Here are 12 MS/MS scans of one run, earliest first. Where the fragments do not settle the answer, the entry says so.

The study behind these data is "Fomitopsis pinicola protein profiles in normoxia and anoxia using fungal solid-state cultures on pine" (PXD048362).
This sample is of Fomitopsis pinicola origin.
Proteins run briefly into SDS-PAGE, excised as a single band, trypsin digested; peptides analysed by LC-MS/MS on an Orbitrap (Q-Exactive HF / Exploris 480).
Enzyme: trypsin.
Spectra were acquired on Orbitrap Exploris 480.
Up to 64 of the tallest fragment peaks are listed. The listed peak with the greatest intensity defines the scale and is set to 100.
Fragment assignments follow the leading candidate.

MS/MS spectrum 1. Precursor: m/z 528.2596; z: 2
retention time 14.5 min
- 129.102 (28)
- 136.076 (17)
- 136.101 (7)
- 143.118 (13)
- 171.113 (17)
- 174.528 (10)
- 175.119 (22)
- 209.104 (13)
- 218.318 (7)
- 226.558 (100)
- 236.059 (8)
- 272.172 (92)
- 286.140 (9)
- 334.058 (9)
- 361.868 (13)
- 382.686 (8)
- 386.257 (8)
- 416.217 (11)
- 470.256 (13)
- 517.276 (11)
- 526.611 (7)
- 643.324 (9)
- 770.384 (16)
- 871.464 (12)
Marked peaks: {"272.172": "y2", "175.119": "y1", "171.113": "b2", "770.384": "y7", "143.118": "a2", "286.140": "b3"}
Ranking: {"VADPTNADPR": 0.90}
Elemental formula: C43H70N14O17 | Calculated mass: 1054.5043 Da | Protein match: O-methyltransferase family 3 protein (FOMPIDRAFT_1110334, S8ELL7) | Order not fixed by the main ion series: V1-A2, P4-D8

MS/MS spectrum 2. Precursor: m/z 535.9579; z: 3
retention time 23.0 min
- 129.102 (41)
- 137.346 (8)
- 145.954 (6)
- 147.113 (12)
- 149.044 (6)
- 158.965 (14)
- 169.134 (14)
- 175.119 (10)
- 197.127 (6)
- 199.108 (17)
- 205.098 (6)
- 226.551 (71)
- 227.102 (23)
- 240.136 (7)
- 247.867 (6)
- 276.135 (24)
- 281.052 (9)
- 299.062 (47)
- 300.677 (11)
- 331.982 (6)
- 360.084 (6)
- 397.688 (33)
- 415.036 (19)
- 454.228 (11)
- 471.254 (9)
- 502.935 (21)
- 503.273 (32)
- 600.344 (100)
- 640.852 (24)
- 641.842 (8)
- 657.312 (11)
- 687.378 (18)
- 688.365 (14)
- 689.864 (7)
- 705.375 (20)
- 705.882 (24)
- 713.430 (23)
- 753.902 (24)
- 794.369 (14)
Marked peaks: {"600.344": "y5", "129.102": "y1-H2O", "503.273": "y13+++ isotope", "753.902": "y13++", "640.852": "y11++", "705.882": "y12++ isotope", "713.430": "y6", "502.935": "y13+++", "705.375": "y12++", "169.134": "a2", "147.113": "y1", "300.677": "y5++", "657.312": "internal PESTLE", "197.127": "b2"}
Ranking: {"VPESTLEHLPAREK": 0.90}
Elemental formula: C70H116N20O23 | Calculated mass: 1604.8522 Da | Order not fixed by the main ion series: S4-H8, P10-E13

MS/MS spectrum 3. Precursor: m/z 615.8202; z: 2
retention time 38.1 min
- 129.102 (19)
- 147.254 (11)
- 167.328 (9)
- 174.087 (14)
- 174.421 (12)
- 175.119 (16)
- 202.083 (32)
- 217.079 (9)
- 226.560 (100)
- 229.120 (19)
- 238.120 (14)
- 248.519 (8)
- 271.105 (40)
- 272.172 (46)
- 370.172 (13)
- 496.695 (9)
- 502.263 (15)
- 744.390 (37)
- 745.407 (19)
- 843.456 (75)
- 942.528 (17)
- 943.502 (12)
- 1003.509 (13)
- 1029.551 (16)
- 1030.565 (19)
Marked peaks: {"843.456": "y7", "272.172": "y2", "271.105": "b3-H2O", "744.390": "y6", "202.083": "b2", "229.120": "internal VE", "942.528": "y8", "1029.551": "y9", "175.119": "y1", "502.263": "y4", "174.087": "a2", "370.172": "b4-H2O"}
Ranking: {"NSSVVELTEPR": 0.99}
Elemental formula: C51H87N15O20 | Calculated mass: 1229.6252 Da | Protein match: Uncharacterized protein (FOMPIDRAFT_1029582, S8FK28) | Order not fixed by the main ion series: N1-S2, E6-L7, T8-E9

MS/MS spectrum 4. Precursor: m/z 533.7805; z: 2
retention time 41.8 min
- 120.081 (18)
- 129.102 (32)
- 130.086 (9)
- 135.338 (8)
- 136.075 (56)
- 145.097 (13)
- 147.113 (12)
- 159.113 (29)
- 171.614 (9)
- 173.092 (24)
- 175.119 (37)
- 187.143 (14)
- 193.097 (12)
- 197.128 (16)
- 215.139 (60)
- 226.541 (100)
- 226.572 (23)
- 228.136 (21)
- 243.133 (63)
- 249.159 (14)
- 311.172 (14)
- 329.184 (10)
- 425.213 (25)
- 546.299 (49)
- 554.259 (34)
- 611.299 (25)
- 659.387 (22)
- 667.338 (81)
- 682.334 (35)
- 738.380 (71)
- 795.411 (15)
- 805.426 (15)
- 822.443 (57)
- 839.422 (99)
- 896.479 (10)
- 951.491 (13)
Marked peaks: {"839.422": "y7", "667.338": "y5", "738.380": "y6", "136.075": "imm. Y", "175.119": "y1", "554.259": "y4", "425.213": "y3", "228.136": "b3", "311.172": "b4-H2O", "329.184": "b4"}
Ranking: {"GGITALEYSR": 0.99}
Elemental formula: C46H75N13O16 | Calculated mass: 1065.5455 Da | Order not fixed by the main ion series: G1-I3, Y8-S9
Probably mixed in: LEYLSANVR/2 at m/z 532.79, with b2 243.133, y5 546.299, y6 659.387, y7 822.443, y8 951.491

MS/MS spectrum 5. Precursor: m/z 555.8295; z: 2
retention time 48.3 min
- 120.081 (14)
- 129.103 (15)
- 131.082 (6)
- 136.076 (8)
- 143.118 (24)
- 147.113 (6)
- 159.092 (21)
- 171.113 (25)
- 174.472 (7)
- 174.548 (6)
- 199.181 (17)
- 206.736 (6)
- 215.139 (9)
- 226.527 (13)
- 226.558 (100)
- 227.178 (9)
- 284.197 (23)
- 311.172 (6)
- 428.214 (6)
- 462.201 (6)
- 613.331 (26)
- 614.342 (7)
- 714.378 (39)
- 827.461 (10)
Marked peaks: {"714.378": "y8", "613.331": "y7", "171.113": "b2", "143.118": "a2", "284.197": "b3", "129.103": "y1-H2O", "827.461": "y9", "147.113": "y1"}
Ranking: {"GILLTGPPGTGK": 0.90}
Elemental formula: C50H87N13O15 | Calculated mass: 1109.6445 Da | Order not fixed by the main ion series: G1-I2, G6-G11

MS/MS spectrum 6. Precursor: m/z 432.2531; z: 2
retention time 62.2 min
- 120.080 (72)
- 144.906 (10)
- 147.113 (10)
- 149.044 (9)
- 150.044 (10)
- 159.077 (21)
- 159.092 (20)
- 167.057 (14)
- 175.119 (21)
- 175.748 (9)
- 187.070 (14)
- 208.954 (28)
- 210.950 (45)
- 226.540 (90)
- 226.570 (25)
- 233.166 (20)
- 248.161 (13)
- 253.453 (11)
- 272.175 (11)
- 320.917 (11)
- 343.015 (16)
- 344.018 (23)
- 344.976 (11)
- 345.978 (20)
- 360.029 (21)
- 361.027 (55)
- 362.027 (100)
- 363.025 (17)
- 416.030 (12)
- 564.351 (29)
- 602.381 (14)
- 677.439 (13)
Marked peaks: {"564.351": "y4", "175.119": "y1", "159.077": "a2", "187.070": "b2", "677.439": "y5"}
Ranking: {"DALLYLR": 0.85, "something unlisted": 0.15}
Elemental formula: C40H66N10O11 | Calculated mass: 862.4913 Da | Order not fixed by the main ion series: D1-A2, L4-L6

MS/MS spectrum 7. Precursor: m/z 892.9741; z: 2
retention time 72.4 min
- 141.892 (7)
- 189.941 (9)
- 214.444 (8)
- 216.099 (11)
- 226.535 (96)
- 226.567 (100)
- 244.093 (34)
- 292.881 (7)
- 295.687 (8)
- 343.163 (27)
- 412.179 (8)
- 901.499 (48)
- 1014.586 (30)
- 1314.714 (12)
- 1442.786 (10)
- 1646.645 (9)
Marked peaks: {"901.499": "y8", "244.093": "b2", "1014.586": "y9", "343.163": "b3", "216.099": "a2", "1442.786": "y13"}
Ranking: {"NEVQNSVLPSLENITK": 0.90}
Elemental formula: C76H129N21O28 | Calculated mass: 1783.9316 Da | Order not fixed by the main ion series: N1-E2, Q4-V7, P9-K16

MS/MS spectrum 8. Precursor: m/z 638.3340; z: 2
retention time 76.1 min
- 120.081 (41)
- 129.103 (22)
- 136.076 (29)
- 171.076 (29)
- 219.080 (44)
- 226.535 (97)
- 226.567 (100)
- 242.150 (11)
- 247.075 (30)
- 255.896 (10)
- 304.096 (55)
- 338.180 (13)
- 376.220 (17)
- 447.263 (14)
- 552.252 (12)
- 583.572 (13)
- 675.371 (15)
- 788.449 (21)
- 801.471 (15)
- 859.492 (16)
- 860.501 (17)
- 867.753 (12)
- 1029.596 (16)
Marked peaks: {"304.096": "b3", "219.080": "a2", "247.075": "b2", "129.103": "y1-H2O", "788.449": "y8", "376.220": "y4", "860.501": "y9 isotope", "859.492": "y9", "1029.596": "y11", "675.371": "y7", "447.263": "y5", "242.150": "internal GLA"}
Ranking: {"DMGLAIDIAGATK": 0.99}
Elemental formula: C54H94N14O19S | Calculated mass: 1274.6540 Da | Protein match: 3-hydroxyisobutyrate dehydrogenase (FOMPIDRAFT_1163438, S8E4X5) | Order not fixed by the main ion series: D1-M2, D7-I8, G10-K13

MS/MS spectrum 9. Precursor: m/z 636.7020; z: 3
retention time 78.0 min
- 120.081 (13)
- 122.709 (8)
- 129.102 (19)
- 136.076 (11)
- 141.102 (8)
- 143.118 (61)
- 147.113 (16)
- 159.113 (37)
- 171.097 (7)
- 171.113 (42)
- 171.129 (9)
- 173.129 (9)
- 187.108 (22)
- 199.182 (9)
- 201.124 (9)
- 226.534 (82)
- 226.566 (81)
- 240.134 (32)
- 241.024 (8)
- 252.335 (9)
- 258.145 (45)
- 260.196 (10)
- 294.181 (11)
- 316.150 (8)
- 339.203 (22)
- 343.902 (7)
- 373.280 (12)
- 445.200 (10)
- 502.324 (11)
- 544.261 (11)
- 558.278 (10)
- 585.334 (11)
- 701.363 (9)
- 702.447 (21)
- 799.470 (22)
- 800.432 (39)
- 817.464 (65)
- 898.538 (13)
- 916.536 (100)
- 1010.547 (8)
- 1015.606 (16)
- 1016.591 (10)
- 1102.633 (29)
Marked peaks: {"817.464": "y15-NH3++", "800.432": "b7", "799.470": "y7", "898.538": "y8", "585.334": "y5", "1010.547": "b9"}
Ranking: {"TRVESLNPLVTIEALPR": 0.90}
Elemental formula: C84H146N24O26 | Calculated mass: 1907.0840 Da | Protein match: Ubiquitin-like 1-activating enzyme E1A (FOMPIDRAFT_161995, S8FJA9) | Order not fixed by the main ion series: T1-N7, P8-L9, T11-I12, E13-R17
Probably mixed in: GLSVVDTVEILK/2 at m/z 636.87, with y1 147.113, b2 171.113, b3 258.145, y2 260.196, y3 373.280, y4 502.324, y8 916.536, y9 1015.606, y10 1102.633

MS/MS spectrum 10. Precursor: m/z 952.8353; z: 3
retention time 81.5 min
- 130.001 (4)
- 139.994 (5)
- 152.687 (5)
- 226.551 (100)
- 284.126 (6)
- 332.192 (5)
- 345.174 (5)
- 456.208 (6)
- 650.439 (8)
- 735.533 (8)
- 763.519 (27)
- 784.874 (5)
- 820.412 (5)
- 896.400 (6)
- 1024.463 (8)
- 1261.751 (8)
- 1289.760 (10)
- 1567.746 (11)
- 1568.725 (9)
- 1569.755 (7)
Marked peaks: {"763.519": "b7", "1567.746": "y14", "1289.760": "b12", "650.439": "b6", "1024.463": "y9", "456.208": "internal PTEQ", "284.126": "internal PAD", "896.400": "y8", "332.192": "y3"}
Ranking: {"RVPLIAIPTEQAPADFIQNSEAYANK": 0.60, "something unlisted": 0.40}

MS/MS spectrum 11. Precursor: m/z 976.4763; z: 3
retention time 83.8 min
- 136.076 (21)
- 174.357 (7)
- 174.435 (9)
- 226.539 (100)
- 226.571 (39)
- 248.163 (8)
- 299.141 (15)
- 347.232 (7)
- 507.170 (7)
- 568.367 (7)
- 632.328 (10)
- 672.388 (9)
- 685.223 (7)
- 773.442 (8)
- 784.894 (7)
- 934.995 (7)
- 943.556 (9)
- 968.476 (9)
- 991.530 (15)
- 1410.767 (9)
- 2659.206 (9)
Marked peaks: {"136.076": "imm. Y", "991.530": "y20++", "299.141": "a2", "1410.767": "y14", "943.556": "y9", "672.388": "y6", "773.442": "y7", "248.163": "y2", "347.232": "y3", "685.223": "b5-NH3", "507.170": "internal TNC[+57.0215]M"}
Ranking: {"YYTNC[+57.0215]MIGGILAC[+57.0215]GTTHAGITPLDVTK": 0.90}
Elemental formula: C127H203N33O40S3 | Calculated mass: 2926.4027 Da | Order not fixed by the main ion series: Y1-I7, G8-C13, G14-A18, G19-I20, P22-D24, T26-K27

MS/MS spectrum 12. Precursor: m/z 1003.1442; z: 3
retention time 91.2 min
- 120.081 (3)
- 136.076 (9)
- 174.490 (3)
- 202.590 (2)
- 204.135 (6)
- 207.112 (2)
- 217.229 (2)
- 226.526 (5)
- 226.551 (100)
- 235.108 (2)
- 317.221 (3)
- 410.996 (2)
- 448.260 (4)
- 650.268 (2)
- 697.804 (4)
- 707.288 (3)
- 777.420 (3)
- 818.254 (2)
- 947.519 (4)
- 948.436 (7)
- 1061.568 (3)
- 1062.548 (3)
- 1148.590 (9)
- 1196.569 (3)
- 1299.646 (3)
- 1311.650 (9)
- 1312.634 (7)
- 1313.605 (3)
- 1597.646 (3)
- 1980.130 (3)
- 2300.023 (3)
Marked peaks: {"1311.650": "y12", "1148.590": "y11", "136.076": "imm. Y", "948.436": "b8", "204.135": "y2", "697.804": "b12-H2O++", "947.519": "y9", "448.260": "y4", "777.420": "y7", "120.081": "imm. F", "707.288": "b6", "1061.568": "y10", "317.221": "y3", "2300.023": "b21-H2O", "650.268": "b5", "235.108": "b2", "207.112": "a2"}
Ranking: {"YAYDHGIQTFDTANVYSNGLSEIMLGK": 0.90}
Elemental formula: C134H199N33O44S | Calculated mass: 3006.4069 Da | Protein match: NADP-dependent oxidoreductase domain-containing protein (FOMPIDRAFT_1026259, S8DNT8) | Order not fixed by the main ion series: Y1-A2, Y3-H5, I7-Q8, T9-V15, G19-L20, S21-I23, G26-K27